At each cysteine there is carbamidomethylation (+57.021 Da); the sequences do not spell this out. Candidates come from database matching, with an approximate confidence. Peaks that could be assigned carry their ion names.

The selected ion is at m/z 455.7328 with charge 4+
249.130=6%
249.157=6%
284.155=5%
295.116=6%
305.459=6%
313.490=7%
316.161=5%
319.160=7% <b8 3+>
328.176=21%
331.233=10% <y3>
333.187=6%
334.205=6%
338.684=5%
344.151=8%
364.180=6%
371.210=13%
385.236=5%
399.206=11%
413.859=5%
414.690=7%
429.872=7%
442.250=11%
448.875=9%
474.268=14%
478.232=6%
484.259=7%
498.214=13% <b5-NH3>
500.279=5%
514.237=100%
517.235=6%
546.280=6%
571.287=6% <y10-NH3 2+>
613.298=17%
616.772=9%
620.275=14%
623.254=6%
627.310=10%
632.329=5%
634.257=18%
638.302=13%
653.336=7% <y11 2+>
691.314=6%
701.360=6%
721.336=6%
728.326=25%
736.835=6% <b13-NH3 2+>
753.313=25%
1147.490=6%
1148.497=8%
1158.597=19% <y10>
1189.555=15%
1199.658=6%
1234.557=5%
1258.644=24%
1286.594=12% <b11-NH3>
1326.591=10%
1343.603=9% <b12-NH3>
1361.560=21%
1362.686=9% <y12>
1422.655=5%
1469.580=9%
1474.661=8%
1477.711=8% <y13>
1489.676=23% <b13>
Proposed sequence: KDVDGFHRYNAGELAK
Confidence: 0.90
Mods: none
Monoisotopic mass: 1818.9013 Da
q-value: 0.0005
Taxon: Saccharomyces cerevisiae
Stretches of unproven order: K1-V3, H7-R8, Y9-E13, L14-K16

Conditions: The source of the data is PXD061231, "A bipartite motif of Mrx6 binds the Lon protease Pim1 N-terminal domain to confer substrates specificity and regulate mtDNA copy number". Sample from Saccharomyces cerevisiae. Conditions of this sample: material: mitochondria. Peptides were generated by digestion with trypsin. Instrument | impact II. Peaks come from MaxQuant's processed lists, in which most multiply charged fragments are given as 1+.